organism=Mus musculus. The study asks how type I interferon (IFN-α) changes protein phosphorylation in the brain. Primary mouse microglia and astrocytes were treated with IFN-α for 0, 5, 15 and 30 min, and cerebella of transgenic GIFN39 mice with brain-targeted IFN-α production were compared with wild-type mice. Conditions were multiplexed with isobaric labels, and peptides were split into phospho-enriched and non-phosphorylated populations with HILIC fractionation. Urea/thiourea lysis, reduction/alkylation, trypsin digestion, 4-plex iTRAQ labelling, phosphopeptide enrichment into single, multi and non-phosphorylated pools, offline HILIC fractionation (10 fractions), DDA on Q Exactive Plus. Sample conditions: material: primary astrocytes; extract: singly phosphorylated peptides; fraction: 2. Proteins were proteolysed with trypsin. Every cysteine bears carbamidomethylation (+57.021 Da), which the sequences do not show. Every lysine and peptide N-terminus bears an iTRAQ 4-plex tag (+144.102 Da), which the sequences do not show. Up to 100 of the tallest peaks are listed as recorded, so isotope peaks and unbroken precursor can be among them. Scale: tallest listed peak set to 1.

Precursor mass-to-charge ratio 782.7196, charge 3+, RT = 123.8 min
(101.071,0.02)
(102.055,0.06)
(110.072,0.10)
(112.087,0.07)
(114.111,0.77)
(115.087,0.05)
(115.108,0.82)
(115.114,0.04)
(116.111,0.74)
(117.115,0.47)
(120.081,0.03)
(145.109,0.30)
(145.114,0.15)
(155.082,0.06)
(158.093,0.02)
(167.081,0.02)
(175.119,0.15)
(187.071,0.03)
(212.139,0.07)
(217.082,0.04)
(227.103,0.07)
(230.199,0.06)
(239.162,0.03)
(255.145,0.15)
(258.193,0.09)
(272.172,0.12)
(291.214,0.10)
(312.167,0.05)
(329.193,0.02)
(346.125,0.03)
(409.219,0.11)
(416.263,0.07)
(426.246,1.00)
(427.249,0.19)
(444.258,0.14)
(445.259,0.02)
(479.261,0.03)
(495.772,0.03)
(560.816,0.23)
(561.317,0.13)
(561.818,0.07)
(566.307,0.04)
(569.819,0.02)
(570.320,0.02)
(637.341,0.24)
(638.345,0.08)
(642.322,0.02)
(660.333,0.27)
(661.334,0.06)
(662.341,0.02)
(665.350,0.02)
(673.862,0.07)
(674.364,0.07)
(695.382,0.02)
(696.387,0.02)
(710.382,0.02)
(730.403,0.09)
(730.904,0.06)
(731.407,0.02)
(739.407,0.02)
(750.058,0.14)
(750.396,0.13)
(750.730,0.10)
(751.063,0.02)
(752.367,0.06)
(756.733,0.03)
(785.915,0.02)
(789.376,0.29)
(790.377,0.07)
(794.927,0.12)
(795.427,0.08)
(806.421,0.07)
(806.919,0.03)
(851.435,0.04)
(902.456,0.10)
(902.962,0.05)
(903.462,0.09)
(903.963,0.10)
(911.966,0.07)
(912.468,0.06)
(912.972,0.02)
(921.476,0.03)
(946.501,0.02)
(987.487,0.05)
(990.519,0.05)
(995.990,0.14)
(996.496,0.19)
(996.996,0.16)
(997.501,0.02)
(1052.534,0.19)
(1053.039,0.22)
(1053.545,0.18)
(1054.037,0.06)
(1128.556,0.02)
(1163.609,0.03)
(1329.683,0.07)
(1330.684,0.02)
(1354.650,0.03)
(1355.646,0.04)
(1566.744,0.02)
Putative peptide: IGETDELPEIRVDAAS[Phospho]PGPR [99%]
Mods: phosphorylation on S16
Calculated mass: 2345.1386 Da
Precursor mass error: -0.7 ppm
Explained intensity: 83%
Cleavages seen: 11 of 19
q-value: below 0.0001
Source protein: Bridge-like lipid transfer protein family member 1 (Bltp1, A2AAE1)
Species: Mus musculus
Measured neutral mass: 2345.137 Da
Residues the ladder does not order: G2-E3, T4-D5, P8-E9, I10-D13, A14-S16
Fragment assignments: y4 at 426.246, tag reporter at 115.108, tag reporter at 114.111, tag reporter at 116.111, tag reporter at 117.115, cleaved tag at 145.109, b6 at 789.376, b5 at 660.333, y7-H3PO4 at 637.341, y11-H3PO4++ at 560.816, y4 13C at 427.249, y19-H3PO4++ 13C at 996.496, y19-H3PO4++ 13C2 at 996.996, y2-NH3 at 255.145, y1 at 175.119, y19-H3PO4++ at 995.990, precursor-H3PO4+++ at 750.058, b3 at 444.258, y11-H3PO4++ 13C at 561.317, precursor-H3PO4+++ 13C at 750.396, y15-H3PO4++ at 794.927, y2 at 272.172, y4-NH3 at 409.219, b7 at 902.456, precursor-H3PO4+++ 13C2 at 750.730, b7 13C at 903.462, b1 at 258.193, y14-H3PO4++ at 730.403, y7-H3PO4 13C at 638.345, y15-H3PO4++ 13C at 795.427, a3 at 416.263, b6 13C at 790.377, b13++ at 806.421, immonium R-NH3 at 112.087, b16-H3PO4++ at 911.966, y13-H3PO4++ at 673.862, y13-H3PO4++ 13C at 674.364, y11-H3PO4++ 13C2 at 561.818, PE internal at 227.103, a1 at 230.199, y8-H3PO4 at 752.367, b16-H3PO4++ 13C at 912.468, y14-H3PO4++ 13C at 730.904, immonium E at 102.055, b5 13C at 661.334, PG internal at 155.082, y3-NH3 at 312.167, TD internal at 217.082, y9-H3PO4 at 851.435, tag reporter at 115.114, y6-H3PO4 at 566.307, GE internal at 187.071, ETD internal at 346.125, b13++ 13C at 806.919, b3 13C at 445.259, b16-H3PO4++ 13C2 at 912.972, b5 13C2 at 662.341, y19-H3PO4++ 13C3 at 997.501, b5-H2O at 642.322, PEIRVD internal at 710.382, y3 at 329.193, precursor-H3PO4+++ 13C3 at 751.063, y1-NH3 at 158.093, y14-H3PO4++ 13C2 at 731.407, b9 at 1128.556